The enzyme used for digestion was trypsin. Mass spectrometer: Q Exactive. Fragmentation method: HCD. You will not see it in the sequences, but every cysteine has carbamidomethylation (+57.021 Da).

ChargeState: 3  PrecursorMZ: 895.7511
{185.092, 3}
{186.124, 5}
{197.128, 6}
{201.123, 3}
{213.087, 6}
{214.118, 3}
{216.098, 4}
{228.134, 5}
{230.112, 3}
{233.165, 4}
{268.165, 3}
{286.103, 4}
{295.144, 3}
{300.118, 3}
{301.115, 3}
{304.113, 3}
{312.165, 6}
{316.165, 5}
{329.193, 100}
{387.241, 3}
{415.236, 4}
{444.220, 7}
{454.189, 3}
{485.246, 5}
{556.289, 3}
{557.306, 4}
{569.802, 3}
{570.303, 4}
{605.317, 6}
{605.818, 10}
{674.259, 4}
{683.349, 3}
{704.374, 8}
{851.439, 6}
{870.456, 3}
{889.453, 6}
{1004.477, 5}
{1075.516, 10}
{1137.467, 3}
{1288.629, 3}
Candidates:
  TSDPDSATSQFFINVADNAFLDPGR - strong, 90%
Modifications: none
Chemical formula: C117H173N31O42
Calculated mass: 2684.2354 Da
Precursor mass error: -1.5 ppm
Explained intensity: 72%
Bond coverage: 11 of 24
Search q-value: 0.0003
Precursor neutral mass: 2684.231 Da
Residues whose order the peaks leave open: T1-D3, P4-A7, T8-F11, F12-I13, N14-V15, N18-A19, P23-R25
Ions assigned: y3+ 329.193 | y10+ 1075.516 | y6+ 704.374 | y4+ 444.220 | int(DP) 213.087 | y3-NH3+ 312.165 | y8+ 889.453 | y9+ 1004.477 | int(IN) 228.134 | int(NV-CO) 186.124 | b7+ 674.259 | b3-H2O+ 286.103 | int(SQ) 216.098 | y5+ 557.306 | int(SDP) 300.118 | b11+ 1137.467 | y12+ 1288.629 | int(NV) 214.118 | int(ADN) 301.115 | b3+ 304.113 | int(DP-CO) 185.092 | int(FF) 295.144